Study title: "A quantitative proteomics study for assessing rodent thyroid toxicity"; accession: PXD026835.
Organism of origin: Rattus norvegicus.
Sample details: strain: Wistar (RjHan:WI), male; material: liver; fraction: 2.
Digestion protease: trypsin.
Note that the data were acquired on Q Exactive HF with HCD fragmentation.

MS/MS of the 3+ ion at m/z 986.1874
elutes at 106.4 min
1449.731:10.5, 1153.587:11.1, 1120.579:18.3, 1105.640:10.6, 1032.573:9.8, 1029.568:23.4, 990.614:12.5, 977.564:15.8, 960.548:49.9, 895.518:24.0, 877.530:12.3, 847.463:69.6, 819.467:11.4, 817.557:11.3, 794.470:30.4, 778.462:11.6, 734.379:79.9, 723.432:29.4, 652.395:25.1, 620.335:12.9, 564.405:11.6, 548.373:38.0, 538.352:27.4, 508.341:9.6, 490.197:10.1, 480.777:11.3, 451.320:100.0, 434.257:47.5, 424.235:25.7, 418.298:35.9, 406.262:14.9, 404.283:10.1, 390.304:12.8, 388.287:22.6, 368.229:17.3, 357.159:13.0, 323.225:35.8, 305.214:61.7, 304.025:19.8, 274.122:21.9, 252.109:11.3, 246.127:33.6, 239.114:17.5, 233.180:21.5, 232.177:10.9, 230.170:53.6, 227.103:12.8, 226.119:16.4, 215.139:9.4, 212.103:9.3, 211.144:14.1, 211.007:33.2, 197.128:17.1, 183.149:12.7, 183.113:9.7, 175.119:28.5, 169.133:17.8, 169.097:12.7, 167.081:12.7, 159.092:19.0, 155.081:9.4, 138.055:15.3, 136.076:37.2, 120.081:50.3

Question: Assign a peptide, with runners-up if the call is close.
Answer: (+304.21)-EWNILC(+57.02)ITDVVYNHTAANSK(+304.21) (confidence 0.99)

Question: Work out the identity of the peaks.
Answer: Y immonium at 136.08, W immonium at 159.09, internal IT-H2O at 197.13, internal IT at 215.14, internal HT at 239.11, internal LC(+57.02)-CO at 246.13, internal NH at 252.11, internal LC(+57.02) at 274.12, cleaved tag at 305.21, a1 at 406.26, b1 at 434.26, y1 at 451.32, internal C(+57.02)ITD at 490.20, y2 at 538.35, b2 at 620.34, y3 at 652.40, y4 at 723.43, b3 at 734.38, y5 at 794.47, a4 at 819.47, b4 at 847.46, y6 at 895.52, b5 at 960.55, y7 at 1032.57, b6 at 1120.58, b9 at 1449.73